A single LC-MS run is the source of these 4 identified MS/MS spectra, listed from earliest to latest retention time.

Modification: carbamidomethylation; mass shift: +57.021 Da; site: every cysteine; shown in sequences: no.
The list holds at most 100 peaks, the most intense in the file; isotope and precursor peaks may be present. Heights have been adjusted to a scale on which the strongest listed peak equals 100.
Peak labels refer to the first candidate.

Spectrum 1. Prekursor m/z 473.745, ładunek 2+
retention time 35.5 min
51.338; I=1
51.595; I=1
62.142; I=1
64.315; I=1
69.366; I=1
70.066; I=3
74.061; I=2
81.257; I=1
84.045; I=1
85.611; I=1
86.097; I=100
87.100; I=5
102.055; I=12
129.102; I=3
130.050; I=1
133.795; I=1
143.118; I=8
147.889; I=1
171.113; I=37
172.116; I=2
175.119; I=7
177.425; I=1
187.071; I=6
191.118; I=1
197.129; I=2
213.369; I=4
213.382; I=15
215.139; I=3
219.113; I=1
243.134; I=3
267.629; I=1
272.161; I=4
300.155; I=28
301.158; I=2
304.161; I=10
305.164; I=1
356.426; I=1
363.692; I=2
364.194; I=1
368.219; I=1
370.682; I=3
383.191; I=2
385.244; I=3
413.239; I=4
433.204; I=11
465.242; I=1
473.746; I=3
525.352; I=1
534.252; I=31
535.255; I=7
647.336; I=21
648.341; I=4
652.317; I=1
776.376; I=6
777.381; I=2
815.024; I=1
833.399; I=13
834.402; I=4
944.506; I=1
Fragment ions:
mz,ion
175.119,y1 +R
304.161,y2 +E
433.204,y3 +E
534.252,y4 +T
267.629,y4 2+
647.336,y5 +L
776.376,y6 +E
833.399,y7 +G
171.113,b2 +LG
300.155,b3 +E
413.239,b4 +L
143.118,a2
272.161,a3
385.244,a4
473.746,p 2+
187.071,int(GE)
197.129,int(LT-H2O)
215.139,int(LT)
243.134,int(EL)
74.061,immonium T
84.045,immonium E-H2O
86.097,immonium L/I
102.055,immonium E
87.100,immonium L/I isotope
172.116,b2 isotope
301.158,b3 isotope
305.164,y2 isotope
535.255,y4 isotope
648.341,y5 isotope
777.381,y6 isotope
834.402,y7 isotope
Best candidate: LGELTEER
Reliability: 99%
Modifications: none | Calculated monoisotopic mass: 945.4767 Da | Protein: Glycogen debranching enzyme (CNAG_04879, J9VS96)

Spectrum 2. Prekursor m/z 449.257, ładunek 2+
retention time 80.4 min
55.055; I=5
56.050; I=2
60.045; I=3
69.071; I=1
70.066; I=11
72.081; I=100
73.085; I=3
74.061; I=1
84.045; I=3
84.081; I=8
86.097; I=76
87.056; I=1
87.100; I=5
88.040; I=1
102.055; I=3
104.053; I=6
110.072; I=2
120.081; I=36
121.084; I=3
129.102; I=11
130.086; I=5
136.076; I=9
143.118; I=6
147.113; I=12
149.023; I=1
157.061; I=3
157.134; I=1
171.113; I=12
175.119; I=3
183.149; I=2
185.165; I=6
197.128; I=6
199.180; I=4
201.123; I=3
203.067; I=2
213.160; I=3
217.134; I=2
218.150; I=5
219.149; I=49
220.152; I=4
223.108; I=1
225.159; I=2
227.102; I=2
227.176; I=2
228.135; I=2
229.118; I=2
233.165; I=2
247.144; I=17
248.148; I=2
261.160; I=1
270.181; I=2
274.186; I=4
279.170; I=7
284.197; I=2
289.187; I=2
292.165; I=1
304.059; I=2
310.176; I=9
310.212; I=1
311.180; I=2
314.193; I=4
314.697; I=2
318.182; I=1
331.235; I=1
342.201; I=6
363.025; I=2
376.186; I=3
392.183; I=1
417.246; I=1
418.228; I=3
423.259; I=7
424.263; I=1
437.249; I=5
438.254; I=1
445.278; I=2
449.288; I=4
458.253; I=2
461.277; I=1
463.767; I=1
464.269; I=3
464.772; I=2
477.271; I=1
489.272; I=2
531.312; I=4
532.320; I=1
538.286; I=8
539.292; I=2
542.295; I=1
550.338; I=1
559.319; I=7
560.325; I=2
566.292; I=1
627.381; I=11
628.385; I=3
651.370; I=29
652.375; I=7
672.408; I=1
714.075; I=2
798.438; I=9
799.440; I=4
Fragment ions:
mz,ion
147.113,y1 +K
310.176,y2 +Y
423.259,y3 +I
538.286,y4 +D
651.370,y5 +L
798.438,y6 +F
247.144,b2 +VF
129.102,y1-H2O
130.086,y1-NH3
292.165,y2-H2O
219.149,a2
201.123,int(LD-CO)
229.118,int(LD)
233.165,int(FL-CO)
261.160,int(FL)
342.201,int(LDI)
376.186,int(FLD)
392.183,int(DIY)
489.272,int(FLDI)
72.081,immonium V
84.081,immonium K-NH3
86.097,immonium L/I
88.040,immonium D
120.081,immonium F
136.076,immonium Y
73.085,immonium V isotope
87.100,immonium L/I isotope
121.084,immonium F isotope
220.152,a2 isotope
248.148,b2 isotope
311.180,y2 isotope
424.263,y3 isotope
539.292,y4 isotope
652.375,y5 isotope
799.440,y6 isotope
Best candidate: VFLDIYK
Reliability: 99%
Modifications: none | Calculated monoisotopic mass: 896.5008 Da | Protein: Tricarboxylate carrier (CNAG_06096, J9VY28)

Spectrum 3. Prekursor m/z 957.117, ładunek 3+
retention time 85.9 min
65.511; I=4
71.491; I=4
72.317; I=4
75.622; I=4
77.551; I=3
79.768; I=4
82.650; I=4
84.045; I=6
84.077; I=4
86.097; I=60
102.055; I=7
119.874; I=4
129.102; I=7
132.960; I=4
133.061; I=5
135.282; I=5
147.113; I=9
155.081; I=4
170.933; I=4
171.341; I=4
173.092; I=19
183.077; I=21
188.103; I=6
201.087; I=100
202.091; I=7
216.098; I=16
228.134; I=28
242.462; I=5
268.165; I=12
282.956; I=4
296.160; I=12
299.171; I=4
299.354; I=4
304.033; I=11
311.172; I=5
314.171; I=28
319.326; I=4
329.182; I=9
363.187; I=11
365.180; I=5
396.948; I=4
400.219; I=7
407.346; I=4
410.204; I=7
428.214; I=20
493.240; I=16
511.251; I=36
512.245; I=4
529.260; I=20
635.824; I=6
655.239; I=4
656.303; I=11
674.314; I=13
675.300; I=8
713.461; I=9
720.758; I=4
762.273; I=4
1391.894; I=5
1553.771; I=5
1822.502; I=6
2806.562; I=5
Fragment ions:
mz,ion
147.113,y1 +K
363.187,y3 +SE
201.087,b2 +EA
314.171,b3 +L
428.214,b4 +N
529.260,b5 +T
129.102,y1-H2O
183.077,b2-H2O
296.160,b3-H2O
410.204,b4-H2O
511.251,b5-H2O
674.314,b6-H2O
675.300,b6-NH3
102.055,a1
173.092,a2
400.219,a4
188.103,int(NT-CO)
216.098,int(NT)
228.134,int(LN)
299.171,int(ALN)
311.172,int(LNT-H2O)
329.182,int(LNT)
84.045,immonium E-H2O
86.097,immonium L/I
202.091,b2 isotope
Best candidate: EALNTYLTAAQGEEEKYSHIEESEK
Reliability: 90%
Modifications: none | Calculated monoisotopic mass: 2868.3301 Da | Protein: Heat shock 70kDa protein 4 (CNAG_06208, J9W2T4)

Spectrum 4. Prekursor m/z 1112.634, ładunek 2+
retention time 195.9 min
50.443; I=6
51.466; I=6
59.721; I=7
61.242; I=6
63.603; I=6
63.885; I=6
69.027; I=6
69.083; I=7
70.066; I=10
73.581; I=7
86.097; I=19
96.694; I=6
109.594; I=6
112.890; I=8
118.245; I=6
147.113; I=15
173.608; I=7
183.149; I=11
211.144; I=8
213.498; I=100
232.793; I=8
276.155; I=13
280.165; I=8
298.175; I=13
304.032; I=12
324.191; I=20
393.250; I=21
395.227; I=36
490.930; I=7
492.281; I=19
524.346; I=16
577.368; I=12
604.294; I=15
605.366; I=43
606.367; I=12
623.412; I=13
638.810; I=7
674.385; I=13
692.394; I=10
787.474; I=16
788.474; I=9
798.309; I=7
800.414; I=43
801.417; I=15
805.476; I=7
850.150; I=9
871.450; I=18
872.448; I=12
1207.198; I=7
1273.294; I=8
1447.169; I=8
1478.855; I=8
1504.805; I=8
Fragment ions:
mz,ion
147.113,y1 +K
276.155,y2 +E
604.294,y5 +DNV
800.414,y7 +PV
871.450,y8 +A
324.191,b3-NH3
395.227,b4-NH3
492.281,b5-NH3
605.366,b6-NH3
692.394,b7-NH3
805.476,b8-NH3
280.165,int(PLS-H2O)
298.175,int(PLS)
524.346,int(PLSLI)
623.412,int(PLSLIV)
70.066,immonium P
86.097,immonium L/I
606.367,b6-NH3 isotope
801.417,y7 isotope
872.448,y8 isotope
Best candidate: QVIAPLSLIVTAFAPVDNVEK
Reliability: 90%
Modifications: none | Calculated monoisotopic mass: 2223.2515 Da | Protein: Phosphoribosylformylglycinamidine synthase (CNAG_04192, J9VWG3)

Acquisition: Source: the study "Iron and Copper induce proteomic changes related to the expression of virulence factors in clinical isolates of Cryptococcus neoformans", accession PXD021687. Biological source: Cryptococcus neoformans VNI. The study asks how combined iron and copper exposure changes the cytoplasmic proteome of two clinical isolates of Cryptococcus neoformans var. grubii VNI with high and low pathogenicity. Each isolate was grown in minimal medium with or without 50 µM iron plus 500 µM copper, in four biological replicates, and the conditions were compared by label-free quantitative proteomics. Sample conditions: strain: clinical isolate 2807 (VNI); material: cytoplasmic protein extract of yeast cells; medium: minimal medium. Digest: trypsin. Source instrument: Q Exactive HF.